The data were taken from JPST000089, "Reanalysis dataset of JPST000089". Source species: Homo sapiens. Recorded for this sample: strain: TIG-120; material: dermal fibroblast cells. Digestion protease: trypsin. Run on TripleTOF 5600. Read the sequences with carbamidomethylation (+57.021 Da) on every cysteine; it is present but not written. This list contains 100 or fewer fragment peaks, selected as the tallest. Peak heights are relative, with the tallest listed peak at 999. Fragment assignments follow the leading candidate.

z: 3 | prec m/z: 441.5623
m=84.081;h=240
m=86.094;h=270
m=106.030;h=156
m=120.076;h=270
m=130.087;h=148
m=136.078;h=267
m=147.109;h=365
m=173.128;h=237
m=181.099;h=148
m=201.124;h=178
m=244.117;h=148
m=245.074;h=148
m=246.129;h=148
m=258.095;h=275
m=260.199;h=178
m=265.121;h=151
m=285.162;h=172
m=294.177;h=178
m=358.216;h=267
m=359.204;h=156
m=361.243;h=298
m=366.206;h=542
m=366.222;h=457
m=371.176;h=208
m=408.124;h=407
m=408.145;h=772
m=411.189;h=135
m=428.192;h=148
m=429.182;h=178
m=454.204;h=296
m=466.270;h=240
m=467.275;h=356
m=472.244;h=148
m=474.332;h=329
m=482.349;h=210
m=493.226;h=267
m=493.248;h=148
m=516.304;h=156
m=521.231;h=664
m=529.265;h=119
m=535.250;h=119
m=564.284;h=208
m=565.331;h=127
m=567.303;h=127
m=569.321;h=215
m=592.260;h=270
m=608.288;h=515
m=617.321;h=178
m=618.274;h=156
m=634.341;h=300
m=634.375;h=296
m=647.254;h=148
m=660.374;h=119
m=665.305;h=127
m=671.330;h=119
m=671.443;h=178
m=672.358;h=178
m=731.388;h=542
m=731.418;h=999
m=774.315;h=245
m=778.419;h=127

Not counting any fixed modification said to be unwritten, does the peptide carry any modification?
Negative.

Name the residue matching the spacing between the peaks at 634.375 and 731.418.
With a residue mass of 97.053, proline (P) matches the gap of 97.043.

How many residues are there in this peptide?
The peptide is 11 residues long.

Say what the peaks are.
* 84.08 = imm. K-NH3
* 86.09 = imm. L/I
* 130.09 = y1-NH3
* 136.08 = imm. Y
* 260.20 = y2
* 265.12 = a2
* 361.24 = y3
* 366.21 = y6^2
* 371.18 = internal PCI
* 408.15 = b3
* 474.33 = y4
* 521.23 = b4
* 592.26 = b5
* 617.32 = y5-NH3
* 634.38 = y5
* 731.42 = y6

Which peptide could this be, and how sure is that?
YEDLAPCITLK
Reliability: 0.99

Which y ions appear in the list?
y2, y3, y4, y5 and y6.

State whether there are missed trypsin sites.
Missed sites: 0.